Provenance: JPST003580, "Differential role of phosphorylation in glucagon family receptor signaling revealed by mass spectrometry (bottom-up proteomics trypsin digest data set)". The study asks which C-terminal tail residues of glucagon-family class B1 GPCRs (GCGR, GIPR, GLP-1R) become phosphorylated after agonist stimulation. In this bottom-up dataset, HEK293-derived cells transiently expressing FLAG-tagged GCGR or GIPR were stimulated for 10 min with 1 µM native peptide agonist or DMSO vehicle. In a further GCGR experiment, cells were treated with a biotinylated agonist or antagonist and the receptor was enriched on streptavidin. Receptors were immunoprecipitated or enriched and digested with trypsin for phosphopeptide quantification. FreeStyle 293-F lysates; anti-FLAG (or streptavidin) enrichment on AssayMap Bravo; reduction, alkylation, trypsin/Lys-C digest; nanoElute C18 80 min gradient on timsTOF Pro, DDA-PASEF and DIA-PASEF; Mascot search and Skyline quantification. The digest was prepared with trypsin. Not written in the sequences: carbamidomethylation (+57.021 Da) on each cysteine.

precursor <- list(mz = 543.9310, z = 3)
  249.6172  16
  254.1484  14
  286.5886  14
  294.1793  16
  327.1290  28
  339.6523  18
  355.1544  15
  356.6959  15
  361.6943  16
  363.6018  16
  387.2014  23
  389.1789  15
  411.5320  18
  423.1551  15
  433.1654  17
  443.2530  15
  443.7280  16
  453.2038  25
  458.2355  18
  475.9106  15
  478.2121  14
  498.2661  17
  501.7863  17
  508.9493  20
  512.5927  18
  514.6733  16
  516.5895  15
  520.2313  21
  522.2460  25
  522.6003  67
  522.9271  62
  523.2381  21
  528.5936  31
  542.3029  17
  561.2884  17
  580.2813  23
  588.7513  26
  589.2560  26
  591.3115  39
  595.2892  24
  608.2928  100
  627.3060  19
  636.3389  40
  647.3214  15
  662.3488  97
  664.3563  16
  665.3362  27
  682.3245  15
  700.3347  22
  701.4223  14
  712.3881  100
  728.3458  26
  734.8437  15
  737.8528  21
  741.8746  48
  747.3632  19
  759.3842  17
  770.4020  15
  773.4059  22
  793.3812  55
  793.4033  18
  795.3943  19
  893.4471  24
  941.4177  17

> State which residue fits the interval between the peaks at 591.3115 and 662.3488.
The gap comes to 71.0373. The residue that fits is alanine (A), residue mass 71.0371.

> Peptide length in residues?
It contains 15 residues.

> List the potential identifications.
M[Oxidation]GPLGLDHMASSIER [very high]

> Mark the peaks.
{"475.9106": "y13³⁺", "522.6003": "parent-CH4SO³⁺", "523.2381": "y9²⁺", "591.3115": "y5", "608.2928": "y11²⁺", "636.3389": "b7-CH4SO", "662.3488": "y6", "682.3245": "b7-H2O", "700.3347": "b7", "728.3458": "b14²⁺", "741.8746": "y14²⁺", "793.3812": "y7"}